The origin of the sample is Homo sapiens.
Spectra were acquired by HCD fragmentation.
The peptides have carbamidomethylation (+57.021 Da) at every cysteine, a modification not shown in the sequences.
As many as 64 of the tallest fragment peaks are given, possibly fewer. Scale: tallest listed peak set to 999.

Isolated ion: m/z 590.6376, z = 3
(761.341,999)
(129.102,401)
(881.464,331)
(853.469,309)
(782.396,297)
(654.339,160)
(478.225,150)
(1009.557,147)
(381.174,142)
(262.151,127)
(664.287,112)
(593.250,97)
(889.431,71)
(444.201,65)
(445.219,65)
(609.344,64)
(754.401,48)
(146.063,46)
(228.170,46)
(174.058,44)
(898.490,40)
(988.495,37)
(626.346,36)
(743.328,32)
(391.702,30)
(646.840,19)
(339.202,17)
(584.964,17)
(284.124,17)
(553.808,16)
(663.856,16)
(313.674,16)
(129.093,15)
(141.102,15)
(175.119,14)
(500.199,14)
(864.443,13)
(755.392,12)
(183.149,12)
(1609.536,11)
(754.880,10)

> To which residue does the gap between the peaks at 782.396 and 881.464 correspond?
Difference 99.068, in line with valine (V) (residue mass 99.068).

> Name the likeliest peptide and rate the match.
(+42.01)-MNRPIQVKPADSESR (very strong)

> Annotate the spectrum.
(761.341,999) y7
(129.102,401) ?
(881.464,331) b7
(853.469,309) a7
(782.396,297) b6
(654.339,160) b5
(478.225,150) y4
(1009.557,147) b8
(381.174,142) y7^2
(262.151,127) y2
(664.287,112) y6
(593.250,97) y5
(889.431,71) y8
(444.201,65) b3
(445.219,65) y8^2
(609.344,64) ?
(754.401,48) a6
(146.063,46) a1
(228.170,46) internal-VK
(174.058,44) b1
(898.490,40) ?
(988.495,37) y9
(626.346,36) a5
(743.328,32) y7-18
(391.702,30) b6^2
(646.840,19) b11^2
(339.202,17) internal-PIQ
(584.964,17) prec-17^3
(284.124,17) internal-PAD
(553.808,16) b9^2
(663.856,16) y12^2
(313.674,16) ?
(129.093,15) ?
(141.102,15) ?
(175.119,14) y1
(500.199,14) internal-PADSE
(864.443,13) b7-17
(755.392,12) ?
(183.149,12) ?
(1609.536,11) ?
(754.880,10) b13^2